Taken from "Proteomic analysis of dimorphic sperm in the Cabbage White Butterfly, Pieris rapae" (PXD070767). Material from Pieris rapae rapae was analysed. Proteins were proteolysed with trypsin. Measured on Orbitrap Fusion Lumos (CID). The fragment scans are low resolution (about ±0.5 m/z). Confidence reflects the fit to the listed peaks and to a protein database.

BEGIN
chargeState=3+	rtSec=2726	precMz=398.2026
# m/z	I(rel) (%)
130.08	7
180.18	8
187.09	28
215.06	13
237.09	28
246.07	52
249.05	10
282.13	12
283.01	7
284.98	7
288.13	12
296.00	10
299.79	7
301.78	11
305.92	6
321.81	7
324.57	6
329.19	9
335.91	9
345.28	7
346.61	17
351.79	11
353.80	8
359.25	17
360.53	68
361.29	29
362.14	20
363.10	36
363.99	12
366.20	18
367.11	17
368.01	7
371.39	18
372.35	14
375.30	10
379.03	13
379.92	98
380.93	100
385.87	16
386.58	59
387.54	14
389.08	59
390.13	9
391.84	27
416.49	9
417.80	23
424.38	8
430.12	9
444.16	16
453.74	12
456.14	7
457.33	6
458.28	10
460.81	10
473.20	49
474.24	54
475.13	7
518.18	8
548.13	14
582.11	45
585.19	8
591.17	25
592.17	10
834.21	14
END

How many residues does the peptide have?
Residues: 10.

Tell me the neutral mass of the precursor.
Evaluating 3 × (m/z − 1.00728) gives 1191.586 Da.

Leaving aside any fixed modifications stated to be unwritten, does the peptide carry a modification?
The answer is no.

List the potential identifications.
#1 KAEDFENLAR	0.99

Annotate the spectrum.
180.18: y3++; 237.09: y4++; 246.07: y2+; 296.00: b5++; 301.78: y5++; 329.19: b3+; 359.25: y3+; 360.53: b6++; 375.30: y6++; 417.80: b7++; 444.16: b4+; 456.14: y4-NH3+; 473.20: y4+; 474.24: b8++; 585.19: y5-NH3+; 591.17: b5+; 592.17: b5+ iso1; 834.21: b7+

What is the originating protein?
Uncharacterized protein (PIBRA_LOCUS13498, A0A9P0XJX8, Pieris brassicae), residues 366 to 375 (other genes whose proteins hold it: 1).

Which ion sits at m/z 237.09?
What appears at m/z 237.09 is y4++, namely the last 4 residues (NLAR), charge 2+.

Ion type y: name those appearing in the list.
y2, y3, y4, y5 and y6.